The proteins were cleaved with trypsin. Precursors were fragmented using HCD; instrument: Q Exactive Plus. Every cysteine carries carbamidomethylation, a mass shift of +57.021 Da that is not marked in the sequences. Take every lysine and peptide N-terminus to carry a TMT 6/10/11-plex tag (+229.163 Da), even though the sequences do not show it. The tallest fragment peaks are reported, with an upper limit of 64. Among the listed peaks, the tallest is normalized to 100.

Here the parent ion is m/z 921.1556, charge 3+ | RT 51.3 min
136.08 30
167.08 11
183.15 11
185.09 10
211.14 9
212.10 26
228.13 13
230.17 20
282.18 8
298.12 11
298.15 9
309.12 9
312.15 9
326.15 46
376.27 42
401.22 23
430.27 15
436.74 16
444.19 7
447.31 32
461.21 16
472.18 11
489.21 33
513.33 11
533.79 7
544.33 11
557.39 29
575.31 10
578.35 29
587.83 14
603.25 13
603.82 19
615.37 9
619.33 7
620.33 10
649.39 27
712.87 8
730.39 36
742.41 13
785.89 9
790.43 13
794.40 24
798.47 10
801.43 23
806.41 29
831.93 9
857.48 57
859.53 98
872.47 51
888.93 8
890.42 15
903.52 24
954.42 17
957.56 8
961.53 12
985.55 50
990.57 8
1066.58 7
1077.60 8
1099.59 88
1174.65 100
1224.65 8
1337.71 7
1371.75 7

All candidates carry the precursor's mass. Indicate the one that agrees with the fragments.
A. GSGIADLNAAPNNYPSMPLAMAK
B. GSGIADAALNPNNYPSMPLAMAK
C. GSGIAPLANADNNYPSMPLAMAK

B, which is GSGIADAALNPNNYPSMPLAMAK. Ion types: b and y; matched: 16 for A, 19 for B and 13 for C.

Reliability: high, 99%
Labelled peaks:
| m/z | ion |
|---|---|
| 1174.65 | y9 |
| 859.53 | y6 |
| 1099.59 | b10 |
| 872.47 | b8 |
| 985.55 | b9 |
| 326.15 | int NPN |
| 376.27 | y1 |
| 730.39 | b6 |
| 489.21 | int PNNY |
| 447.31 | y2 |
| 136.08 | imm(Y) |
| 578.35 | y3 |
| 649.39 | y4 |
| 212.10 | int NP |
| 801.43 | b7 |
| 230.17 | cleaved tag |
| 430.27 | y6^2 |
| 587.83 | y9^2 |
| 228.13 | int LN |
| 167.08 | int PS-H2O |
| 544.33 | b4 |
| 183.15 | int PL-CO |
| 185.09 | int PS |
| 211.14 | int PL |
| 831.93 | y13^2 |
| 615.37 | b5 |
| 957.56 | a9 |
| 1077.60 | y8 |
| 282.18 | int PLA |
| 990.57 | y7 |
| 1337.71 | y10 |